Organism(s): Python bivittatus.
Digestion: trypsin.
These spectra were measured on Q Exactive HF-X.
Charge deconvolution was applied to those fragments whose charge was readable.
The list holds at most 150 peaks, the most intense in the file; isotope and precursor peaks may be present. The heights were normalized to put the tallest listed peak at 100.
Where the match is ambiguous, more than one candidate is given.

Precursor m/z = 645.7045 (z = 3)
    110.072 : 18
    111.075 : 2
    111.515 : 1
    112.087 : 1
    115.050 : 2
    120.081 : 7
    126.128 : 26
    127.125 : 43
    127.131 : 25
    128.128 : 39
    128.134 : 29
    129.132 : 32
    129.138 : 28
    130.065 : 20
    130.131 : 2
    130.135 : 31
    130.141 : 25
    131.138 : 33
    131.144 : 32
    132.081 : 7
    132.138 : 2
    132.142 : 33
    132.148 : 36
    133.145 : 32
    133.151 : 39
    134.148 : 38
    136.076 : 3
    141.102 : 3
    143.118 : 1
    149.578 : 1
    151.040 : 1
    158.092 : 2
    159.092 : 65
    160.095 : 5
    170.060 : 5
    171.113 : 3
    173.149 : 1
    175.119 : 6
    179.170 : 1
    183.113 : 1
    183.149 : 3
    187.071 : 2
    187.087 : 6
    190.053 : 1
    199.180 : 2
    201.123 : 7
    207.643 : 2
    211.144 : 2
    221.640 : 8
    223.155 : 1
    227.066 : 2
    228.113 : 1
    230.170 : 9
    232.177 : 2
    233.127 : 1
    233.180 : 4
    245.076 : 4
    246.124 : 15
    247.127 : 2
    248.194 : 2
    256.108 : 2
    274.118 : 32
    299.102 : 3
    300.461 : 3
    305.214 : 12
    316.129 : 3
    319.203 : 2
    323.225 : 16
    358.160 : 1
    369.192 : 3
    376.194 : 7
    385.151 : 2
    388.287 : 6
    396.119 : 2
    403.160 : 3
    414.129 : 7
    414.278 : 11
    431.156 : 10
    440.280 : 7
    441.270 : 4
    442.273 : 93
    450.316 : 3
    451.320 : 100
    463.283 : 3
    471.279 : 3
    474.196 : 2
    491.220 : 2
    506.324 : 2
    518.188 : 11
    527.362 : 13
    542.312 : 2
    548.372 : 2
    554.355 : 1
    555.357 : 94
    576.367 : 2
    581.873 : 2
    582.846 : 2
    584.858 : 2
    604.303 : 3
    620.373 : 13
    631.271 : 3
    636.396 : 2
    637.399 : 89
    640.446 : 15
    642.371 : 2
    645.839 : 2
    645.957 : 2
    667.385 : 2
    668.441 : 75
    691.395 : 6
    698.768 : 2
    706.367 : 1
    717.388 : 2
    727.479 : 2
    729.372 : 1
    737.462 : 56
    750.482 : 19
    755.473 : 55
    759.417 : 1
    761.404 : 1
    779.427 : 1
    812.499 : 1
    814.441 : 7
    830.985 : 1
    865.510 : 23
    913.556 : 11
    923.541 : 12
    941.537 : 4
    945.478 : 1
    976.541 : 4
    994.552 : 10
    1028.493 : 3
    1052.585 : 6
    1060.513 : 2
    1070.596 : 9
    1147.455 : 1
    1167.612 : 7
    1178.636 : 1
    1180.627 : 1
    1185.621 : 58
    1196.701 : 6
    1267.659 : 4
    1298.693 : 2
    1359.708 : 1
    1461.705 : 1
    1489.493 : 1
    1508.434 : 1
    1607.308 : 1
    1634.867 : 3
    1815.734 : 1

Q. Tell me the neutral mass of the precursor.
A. 1934.092 Da, calculated as (m/z − 1.00728) × 3.

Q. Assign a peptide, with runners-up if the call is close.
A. [TMTpro]-HIISWEDLWK[TMTpro], probability 0.99

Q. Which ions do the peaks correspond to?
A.
imm. H: 110.072
imm. H iso1: 111.075
reporter ion: 126.128
reporter ion: 127.125
reporter ion: 127.131
reporter ion: 128.128
reporter ion: 128.134
reporter ion: 129.132
reporter ion: 129.138
reporter ion: 130.131
reporter ion: 130.135
reporter ion: 130.141
reporter ion: 131.138
reporter ion: 131.144
reporter ion: 132.138
reporter ion: 132.142
reporter ion: 132.148
reporter ion: 133.145
reporter ion: 133.151
reporter ion: 134.148
imm. W: 159.092
imm. W iso1: 160.095
IS-H2O internal: 183.113
IS internal: 201.123
b1^2: 221.640
ED-H2O internal: 227.066
ED internal: 245.076
SW-CO internal: 246.124
SW-CO internal iso1: 247.127
SW-H2O internal: 256.108
SW internal: 274.118
cleaved tag: 305.214
WE internal: 316.129
y2^2: 319.203
EDL internal: 358.160
SWE-H2O internal: 385.151
SWE internal: 403.160
a1: 414.278
WED internal: 431.156
b1: 442.273
y1: 451.320
b5^2: 471.279
SWED internal: 518.188
a2: 527.362
b2: 555.357
y2-NH3: 620.373
y2: 637.399
a3: 640.446
b3: 668.441
a4: 727.479
b4-H2O: 737.462
y3: 750.482
b4: 755.473
y4: 865.510
b5-H2O: 923.541
y5-H2O: 976.541
y5: 994.552
b6-H2O: 1052.585
b6: 1070.596
b7-H2O: 1167.612
y6: 1180.627
b7: 1185.621
y7: 1267.659

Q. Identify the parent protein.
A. TGF-beta receptor type-2 (TGFBR2, A0A9F2QTY0), residues 333 to 342.

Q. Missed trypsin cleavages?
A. Zero missed sites.